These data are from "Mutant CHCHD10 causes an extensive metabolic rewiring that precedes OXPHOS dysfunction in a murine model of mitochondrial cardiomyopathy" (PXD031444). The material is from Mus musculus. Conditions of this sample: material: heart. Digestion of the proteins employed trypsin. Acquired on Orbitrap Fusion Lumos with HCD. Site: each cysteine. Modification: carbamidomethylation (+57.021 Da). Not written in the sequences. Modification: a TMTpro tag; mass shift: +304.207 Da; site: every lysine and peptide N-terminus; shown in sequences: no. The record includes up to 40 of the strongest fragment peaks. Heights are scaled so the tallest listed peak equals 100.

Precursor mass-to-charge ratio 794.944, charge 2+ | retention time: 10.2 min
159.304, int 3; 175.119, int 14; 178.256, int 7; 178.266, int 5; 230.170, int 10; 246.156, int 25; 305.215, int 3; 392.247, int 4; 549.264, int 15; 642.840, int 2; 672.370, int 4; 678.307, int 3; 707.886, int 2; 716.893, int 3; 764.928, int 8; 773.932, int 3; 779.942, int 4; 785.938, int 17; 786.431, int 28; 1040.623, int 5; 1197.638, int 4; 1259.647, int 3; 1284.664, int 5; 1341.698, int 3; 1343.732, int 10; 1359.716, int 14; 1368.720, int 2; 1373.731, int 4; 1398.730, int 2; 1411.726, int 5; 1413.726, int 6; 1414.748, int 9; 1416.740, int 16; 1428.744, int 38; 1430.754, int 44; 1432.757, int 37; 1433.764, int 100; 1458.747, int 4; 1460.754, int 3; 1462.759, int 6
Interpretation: SSKESSEAR, probability 0.99
Calculated mass: 1587.8713 Da | Taxon: Mus musculus
Peak annotations: 175.119 -> y1, 246.156 -> y2, 305.215 -> intact tag, 392.247 -> b1, 549.264 -> y5, 672.370 -> b7²⁺, 678.307 -> y6, 707.886 -> b8²⁺, 785.938 -> p-H2O²⁺, 786.431 -> p-NH3²⁺, 1040.623 -> b4, 1197.638 -> y8, 1343.732 -> b7